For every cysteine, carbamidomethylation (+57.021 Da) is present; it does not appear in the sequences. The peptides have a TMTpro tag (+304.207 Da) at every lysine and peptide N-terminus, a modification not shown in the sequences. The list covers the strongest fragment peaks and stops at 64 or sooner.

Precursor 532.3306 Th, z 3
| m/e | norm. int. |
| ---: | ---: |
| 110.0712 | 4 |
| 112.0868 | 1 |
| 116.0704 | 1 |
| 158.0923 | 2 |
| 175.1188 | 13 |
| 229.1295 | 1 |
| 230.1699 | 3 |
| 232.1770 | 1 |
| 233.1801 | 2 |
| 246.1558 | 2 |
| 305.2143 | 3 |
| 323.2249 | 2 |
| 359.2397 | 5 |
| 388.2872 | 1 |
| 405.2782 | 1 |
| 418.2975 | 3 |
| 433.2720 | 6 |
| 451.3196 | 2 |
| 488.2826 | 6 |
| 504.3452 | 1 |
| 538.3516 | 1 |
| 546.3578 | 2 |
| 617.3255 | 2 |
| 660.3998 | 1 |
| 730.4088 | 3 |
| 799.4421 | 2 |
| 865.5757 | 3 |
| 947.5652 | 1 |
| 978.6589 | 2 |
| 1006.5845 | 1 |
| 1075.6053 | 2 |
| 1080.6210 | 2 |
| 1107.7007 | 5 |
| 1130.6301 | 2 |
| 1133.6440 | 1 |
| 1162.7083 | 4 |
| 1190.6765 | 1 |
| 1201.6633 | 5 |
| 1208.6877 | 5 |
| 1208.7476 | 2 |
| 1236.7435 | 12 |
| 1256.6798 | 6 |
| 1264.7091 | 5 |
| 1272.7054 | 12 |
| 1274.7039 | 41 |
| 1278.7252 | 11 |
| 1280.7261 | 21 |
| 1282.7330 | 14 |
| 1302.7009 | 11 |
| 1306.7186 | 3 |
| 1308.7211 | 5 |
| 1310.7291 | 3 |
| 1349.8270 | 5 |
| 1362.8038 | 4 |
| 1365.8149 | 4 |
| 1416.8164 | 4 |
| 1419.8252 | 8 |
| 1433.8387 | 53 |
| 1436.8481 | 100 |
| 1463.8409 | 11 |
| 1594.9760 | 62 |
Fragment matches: 175.1188 = y1, 246.1558 = y2, 359.2397 = y3, 488.2826 = y4, 617.3255 = y5, 730.4088 = y6, 1162.7083 = y7, 433.2720 = b1, 865.5757 = b2, 978.6589 = b3, 1107.7007 = b4, 1236.7435 = b5, 1349.8270 = b6, 158.0923 = y1-NH3, 229.1295 = y2-NH3, 405.2782 = a1, 1208.7476 = a5, 1594.9760 = p, 112.0868 = imm R-NH3, 305.2143 = tag ion
Top hit: QKIEELAR
Match confidence: 90%
Modifications: only the fixed ones
Error: +0.0 ppm
Share of listed intensity explained: 28%
Bonds covered: 7 of 7
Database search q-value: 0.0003
Neutral mass: 1593.970 Da
Order taken from the database: none

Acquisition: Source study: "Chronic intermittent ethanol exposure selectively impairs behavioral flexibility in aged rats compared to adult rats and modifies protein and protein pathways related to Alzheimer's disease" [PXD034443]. Organism(s): Rattus norvegicus. Recorded for this sample: material: hippocampus; time: aged (70 weeks old at start); tmt mix: ethanol gavage and water gavage rats; fraction: 17. The proteins were cleaved with trypsin. The spectra were recorded on Q Exactive HF.